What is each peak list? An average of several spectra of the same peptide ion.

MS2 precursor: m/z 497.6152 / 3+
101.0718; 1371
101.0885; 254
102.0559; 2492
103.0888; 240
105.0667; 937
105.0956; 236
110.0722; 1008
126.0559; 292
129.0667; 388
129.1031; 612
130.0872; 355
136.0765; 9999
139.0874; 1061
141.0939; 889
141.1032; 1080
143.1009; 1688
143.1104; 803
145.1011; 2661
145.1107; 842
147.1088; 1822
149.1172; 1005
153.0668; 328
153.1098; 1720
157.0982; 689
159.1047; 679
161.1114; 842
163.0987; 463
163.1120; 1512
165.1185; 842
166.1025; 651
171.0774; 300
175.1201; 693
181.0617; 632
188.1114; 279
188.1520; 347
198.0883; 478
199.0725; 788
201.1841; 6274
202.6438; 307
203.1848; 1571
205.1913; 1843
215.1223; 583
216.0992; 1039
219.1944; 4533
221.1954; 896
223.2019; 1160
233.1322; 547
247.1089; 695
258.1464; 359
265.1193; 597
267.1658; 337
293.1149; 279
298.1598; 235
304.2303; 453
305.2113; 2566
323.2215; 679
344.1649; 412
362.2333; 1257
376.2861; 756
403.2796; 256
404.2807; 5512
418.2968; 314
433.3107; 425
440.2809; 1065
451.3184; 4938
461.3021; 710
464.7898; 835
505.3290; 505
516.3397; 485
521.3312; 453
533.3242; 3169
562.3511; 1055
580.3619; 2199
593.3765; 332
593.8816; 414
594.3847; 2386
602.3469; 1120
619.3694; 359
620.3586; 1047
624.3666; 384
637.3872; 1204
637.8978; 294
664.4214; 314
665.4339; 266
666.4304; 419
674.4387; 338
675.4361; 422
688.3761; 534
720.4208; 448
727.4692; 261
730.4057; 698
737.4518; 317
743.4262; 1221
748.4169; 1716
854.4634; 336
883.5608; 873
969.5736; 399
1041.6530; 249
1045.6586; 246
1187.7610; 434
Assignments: 451.3184 is y1; 580.3619 is y2; 743.4262 is y3; 404.2807 is b1; 533.3242 is b2; 620.3586 is b3; 748.4169 is b4; 433.3107 is y1-18; 562.3511 is y2-18; 854.4634 is y4-17; 602.3469 is b3-18; 730.4057 is b4-18; 376.2861 is a1; 505.3290 is a2; 720.4208 is a4; 101.0718 is imm. Q; 102.0559 is imm. E; 136.0765 is imm. Y; 305.2113 is intact tag
Top candidate: [+304.2054]-VESQYEK[+304.2054]
Probability: 0.99
Mods: an iTRAQ 8-plex tag on the N-terminus and an iTRAQ 8-plex tag on K7; Elemental formula: C52[13C]14H107N15[15N]2O21; Share of listed intensity explained: 39%; Bonds covered: 6 of 6; Order not fixed by the main ion series: none

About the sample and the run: Source organism: Escherichia coli. Fragmented by HCD.